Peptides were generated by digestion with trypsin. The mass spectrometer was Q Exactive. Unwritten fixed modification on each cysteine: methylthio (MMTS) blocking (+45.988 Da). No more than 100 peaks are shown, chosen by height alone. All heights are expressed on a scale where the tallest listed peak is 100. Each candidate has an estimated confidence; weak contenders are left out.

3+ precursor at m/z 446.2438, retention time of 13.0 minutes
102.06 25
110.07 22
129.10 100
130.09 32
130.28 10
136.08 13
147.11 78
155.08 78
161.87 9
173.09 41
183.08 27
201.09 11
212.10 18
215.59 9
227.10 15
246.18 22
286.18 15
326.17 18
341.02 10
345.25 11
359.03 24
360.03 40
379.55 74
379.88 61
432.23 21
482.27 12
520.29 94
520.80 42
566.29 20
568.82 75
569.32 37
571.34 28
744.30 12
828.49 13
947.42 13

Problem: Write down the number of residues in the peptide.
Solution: Number of residues: 12.

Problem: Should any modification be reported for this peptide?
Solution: None.

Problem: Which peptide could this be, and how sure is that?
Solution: EAPPNEKPEVVK, probability 0.99

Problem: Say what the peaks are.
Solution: 102.06 = a1; 129.10 = y1-H2O; 130.09 = y1-NH3; 147.11 = y1; 173.09 = a2; 183.08 = b2-H2O; 201.09 = b2; 212.10 = internal-PN; 227.10 = internal-PE; 246.18 = y2; 286.18 = y5^2; 326.17 = internal-PEV; 345.25 = y3; 379.55 = y10^3; 379.88 = y10^3 M+1; 520.29 = y9^2; 520.80 = y9^2 M+1; 566.29 = internal-PPNEK; 568.82 = y10^2; 569.32 = y10^2 M+1; 571.34 = y5; 828.49 = y7